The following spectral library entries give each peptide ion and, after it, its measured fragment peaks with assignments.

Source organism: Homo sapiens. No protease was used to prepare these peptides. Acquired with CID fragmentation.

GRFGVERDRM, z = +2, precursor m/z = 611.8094
- (178.247, 72)
- (306.160, 86) y2
- (355.070, 192)
- (356.070, 203)
- (357.067, 130)
- (386.150, 69)
- (399.738, 18)
- (410.228, 20)
- (421.185, 22) y3
- (459.232, 49) b8++
- (496.238, 34) y8-H2O++
- (498.261, 20)
- (498.755, 23)
- (507.267, 614)
- (508.238, 46)
- (515.269, 25)
- (516.272, 263)
- (517.248, 22)
- (517.287, 17) b5
- (519.273, 35)
- (519.768, 106)
- (528.278, 999) b9-H2O++
- (529.270, 38)
- (537.284, 983) b9++
- (538.318, 39)
- (547.530, 20)
- (547.730, 34)
- (559.277, 77) y4-H2O
- (570.337, 27)
- (572.786, 80)
- (573.286, 82)
- (574.944, 28)
- (575.143, 22)
- (576.773, 19)
- (577.287, 20) y4
- (579.318, 24)
- (579.811, 41)
- (580.296, 46)
- (581.793, 281)
- (584.797, 17)
- (585.285, 89)
- (589.775, 67)
- (590.331, 27)
- (590.798, 69)
- (590.856, 22)
- (592.344, 22)
- (593.739, 18)
- (593.798, 531)
- (594.292, 908)
- (596.319, 18)
- (646.331, 154) b6
- (679.906, 40)
- (680.155, 23)
- (683.909, 28)
- (684.161, 77)
- (684.413, 91)
- (760.414, 23)
- (784.469, 17)
- (802.430, 43) b7
- (819.460, 96)
- (899.448, 17) b8-H2O
- (900.440, 17) b8-NH3
- (917.459, 116) b8
- (991.480, 40) y8-H2O
Estimated confidence: confident

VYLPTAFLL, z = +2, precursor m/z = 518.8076
- (151.131, 64)
- (166.086, 20)
- (178.240, 17)
- (178.250, 39)
- (186.222, 39)
- (221.085, 78)
- (233.165, 26) int. FL-CO
- (235.144, 60) a2
- (239.094, 38)
- (245.186, 199) y2
- (261.160, 106) int. FL
- (263.139, 167) b2
- (277.154, 29) int. YL
- (279.170, 21)
- (281.051, 999)
- (283.031, 21)
- (299.061, 909)
- (301.104, 48)
- (301.141, 972)
- (331.202, 37)
- (333.263, 17)
- (341.019, 41)
- (359.029, 40)
- (359.223, 25)
- (375.253, 27)
- (376.223, 405) b3
- (377.260, 82)
- (392.254, 476) y3
- (396.719, 28)
- (405.214, 22)
- (415.037, 169)
- (435.234, 19)
- (446.326, 24)
- (453.260, 629)
- (461.224, 19)
- (462.232, 37)
- (462.713, 24)
- (463.292, 77) y4
- (473.276, 30) b4
- (482.228, 21)
- (500.119, 18)
- (500.238, 149)
- (500.273, 32)
- (500.337, 105)
- (501.105, 26)
- (501.285, 100)
- (503.107, 856)
- (531.304, 18)
- (564.339, 52) y5
- (574.323, 58) b5
- (627.351, 24) b6-H2O
- (643.383, 59) y6-H2O
- (645.361, 670) b6
- (661.392, 723) y6
- (663.370, 27)
- (664.309, 17)
- (670.376, 17)
- (703.402, 30)
- (742.448, 27)
- (774.484, 46)
- (792.429, 546) b7
- (871.380, 24)
- (905.407, 17)
- (905.514, 882) b8
Estimated confidence: confident